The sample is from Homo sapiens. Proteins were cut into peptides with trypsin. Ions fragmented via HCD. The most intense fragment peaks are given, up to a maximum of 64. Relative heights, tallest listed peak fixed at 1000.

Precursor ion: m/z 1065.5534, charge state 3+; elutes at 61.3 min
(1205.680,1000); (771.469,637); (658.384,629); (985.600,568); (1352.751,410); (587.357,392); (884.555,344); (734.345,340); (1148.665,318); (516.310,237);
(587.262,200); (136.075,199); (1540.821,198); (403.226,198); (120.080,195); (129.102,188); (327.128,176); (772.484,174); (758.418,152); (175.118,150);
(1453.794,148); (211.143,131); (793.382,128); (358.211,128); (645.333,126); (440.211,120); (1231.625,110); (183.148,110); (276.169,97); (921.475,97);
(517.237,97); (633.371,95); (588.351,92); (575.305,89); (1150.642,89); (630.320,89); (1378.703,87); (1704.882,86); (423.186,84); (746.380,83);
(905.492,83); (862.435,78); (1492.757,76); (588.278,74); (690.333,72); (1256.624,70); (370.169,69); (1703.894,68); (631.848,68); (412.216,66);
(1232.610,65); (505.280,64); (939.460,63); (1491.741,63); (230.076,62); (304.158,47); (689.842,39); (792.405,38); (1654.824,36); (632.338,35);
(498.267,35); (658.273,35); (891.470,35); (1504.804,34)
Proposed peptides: {"NDPLFFKPGSQFLYSTFGYTLLAAIVER": "99%"}
Molecular formula: C153H224N34O41; Theoretical neutral mass: 3193.6488 Da; Precursor error: -3.3 ppm; Explained intensity: 73%; From protein: Serine beta-lactamase-like protein LACTB, mitochondrial (LACTB, P83111); Residues: 310-337; Taxon: Homo sapiens; Stretches of unproven order: N1-D2, P8-F12
Marked peaks:
mz,ion
120.08,imm. F
136.08,imm. Y
175.12,y1
183.15,int. PL-CO
211.14,int. PL
230.08,b2
276.17,int. FK
304.16,y2
327.13,b3
358.21,int. PLF
370.17,int. PGSQ
403.23,y3
412.22,a4
423.19,b4-NH3
440.21,b4
505.28,int. PLFF
516.31,y4
517.24,int. PGSQF
630.32,int. PGSQFL
633.37,int. PLFFK
658.38,y6
689.84,b12++
734.35,b6
746.38,b13++
771.47,y7
862.44,b7
884.56,y8
985.60,y9
1148.67,y10
1205.68,y11
1352.75,y12
1453.79,y13
1491.74,b13
1492.76,b13 iso1
1540.82,y14
1654.82,b14
1703.89,y15